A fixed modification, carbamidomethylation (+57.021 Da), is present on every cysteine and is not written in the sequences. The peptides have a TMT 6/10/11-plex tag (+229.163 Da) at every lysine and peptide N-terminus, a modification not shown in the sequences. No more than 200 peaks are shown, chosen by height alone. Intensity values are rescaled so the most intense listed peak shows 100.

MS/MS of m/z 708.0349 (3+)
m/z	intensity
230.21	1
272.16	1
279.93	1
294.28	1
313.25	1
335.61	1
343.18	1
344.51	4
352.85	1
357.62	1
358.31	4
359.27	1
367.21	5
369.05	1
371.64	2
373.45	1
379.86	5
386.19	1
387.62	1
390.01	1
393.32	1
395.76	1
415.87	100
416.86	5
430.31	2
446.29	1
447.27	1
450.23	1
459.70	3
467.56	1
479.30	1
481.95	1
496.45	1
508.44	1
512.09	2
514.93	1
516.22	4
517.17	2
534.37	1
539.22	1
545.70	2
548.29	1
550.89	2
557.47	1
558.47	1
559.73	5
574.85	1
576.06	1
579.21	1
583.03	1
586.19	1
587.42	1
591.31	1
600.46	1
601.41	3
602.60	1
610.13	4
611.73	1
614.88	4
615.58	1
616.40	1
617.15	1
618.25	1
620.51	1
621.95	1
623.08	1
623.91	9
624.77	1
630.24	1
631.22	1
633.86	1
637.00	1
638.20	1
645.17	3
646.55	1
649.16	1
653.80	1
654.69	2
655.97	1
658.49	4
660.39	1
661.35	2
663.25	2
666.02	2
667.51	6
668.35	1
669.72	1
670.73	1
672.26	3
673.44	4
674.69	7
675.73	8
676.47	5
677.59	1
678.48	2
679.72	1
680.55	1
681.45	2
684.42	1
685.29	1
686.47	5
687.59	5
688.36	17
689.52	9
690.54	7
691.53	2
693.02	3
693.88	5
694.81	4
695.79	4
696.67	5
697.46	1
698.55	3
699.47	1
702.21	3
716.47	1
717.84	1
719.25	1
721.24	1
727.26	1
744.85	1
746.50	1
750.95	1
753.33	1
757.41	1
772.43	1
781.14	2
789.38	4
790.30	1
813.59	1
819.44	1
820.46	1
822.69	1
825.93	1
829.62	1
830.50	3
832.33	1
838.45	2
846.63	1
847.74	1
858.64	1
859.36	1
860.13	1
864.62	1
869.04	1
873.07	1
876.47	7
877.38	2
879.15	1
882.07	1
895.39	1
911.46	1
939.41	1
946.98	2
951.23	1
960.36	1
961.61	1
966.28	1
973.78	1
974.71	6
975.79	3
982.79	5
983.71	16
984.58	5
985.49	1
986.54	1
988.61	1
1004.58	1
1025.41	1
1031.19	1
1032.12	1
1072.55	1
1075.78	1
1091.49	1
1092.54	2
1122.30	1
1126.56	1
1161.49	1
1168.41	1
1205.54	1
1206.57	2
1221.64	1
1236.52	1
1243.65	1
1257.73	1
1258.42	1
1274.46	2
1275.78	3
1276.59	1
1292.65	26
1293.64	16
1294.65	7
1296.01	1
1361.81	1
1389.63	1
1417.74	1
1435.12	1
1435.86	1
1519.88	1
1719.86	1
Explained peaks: b2²⁺ at 358.31 | b3²⁺ at 415.87 | b7²⁺ at 623.91 | b8-H2O²⁺ at 658.49 | b8²⁺ at 667.51 | y7 at 688.36 | y7 isotope at 689.52 | b2-NH3 at 698.55 | b2-NH3 isotope at 699.47 | precursor-H2O³⁺ at 702.21 | y8 at 789.38 | y8 isotope at 790.30 | b3 at 830.50 | y9 at 876.47 | y9 isotope at 877.38 | b15²⁺ at 974.71 | y13 at 1292.65 | y13 isotope at 1293.64
Hits:
1) KQN[Deamidated]SNSQSTPGSSGQR (confidence 95%)
Mods: deamidation on N3; Chemical formula: C79[13C]8H146N26[15N]2O33; Calculated monoisotopic mass: 2121.0816 Da; Matched intensity: 43%; Cleavages seen: 6 of 15; Precursor neutral mass: 2121.083 Da

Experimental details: The biological material was derived from Homo sapiens. On-bead tryptic digestion of proximity-labeled proteins, TMT 11-plex labeling, high-pH reversed-phase fractionation into eight fractions; nanoLC C18 50 cm, Orbitrap Fusion with multinotch SPS-MS3 quantitation. Digestion was done with trypsin. Acquisition details: instrument Orbitrap Fusion, fragmentation CID. MS2 resolution: low (0.5 m/z tolerance).